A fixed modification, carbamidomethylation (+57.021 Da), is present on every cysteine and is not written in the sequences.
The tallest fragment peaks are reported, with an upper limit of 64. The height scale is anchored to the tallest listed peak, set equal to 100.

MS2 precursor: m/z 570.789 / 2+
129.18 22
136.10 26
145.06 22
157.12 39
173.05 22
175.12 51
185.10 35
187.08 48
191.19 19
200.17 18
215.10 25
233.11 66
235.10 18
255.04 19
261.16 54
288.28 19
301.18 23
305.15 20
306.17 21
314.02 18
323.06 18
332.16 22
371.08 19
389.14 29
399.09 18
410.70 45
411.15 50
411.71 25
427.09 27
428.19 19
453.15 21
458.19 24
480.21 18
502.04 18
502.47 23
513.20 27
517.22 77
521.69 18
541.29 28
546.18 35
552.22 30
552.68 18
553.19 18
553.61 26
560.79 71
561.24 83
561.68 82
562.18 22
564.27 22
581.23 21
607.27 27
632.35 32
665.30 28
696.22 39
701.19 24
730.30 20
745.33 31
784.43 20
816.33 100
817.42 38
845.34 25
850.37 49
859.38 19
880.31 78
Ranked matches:
#1 IFAIDM[Oxidation]TASR, 99%
Modified residues: oxidation on M6 | Matched intensity: 23% | Bond coverage: 5 of 9 | Stretches of unproven order: I1-F2, M6-S9
Explained peaks: y1-H2O 157.12; y1 175.12; a2 233.11; b2 261.16; b3 332.16; prec-H2O++ 561.68; y5-NH3 564.27; y5 581.23; y6 696.22; y8 880.31

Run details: Sample origin: Trichodesmium erythraeum IMS101. The protein sample was treated with trypsin for digestion. Recorded on Orbitrap Fusion. Fragments were measured at unit resolution, so match them within 0.5 m/z.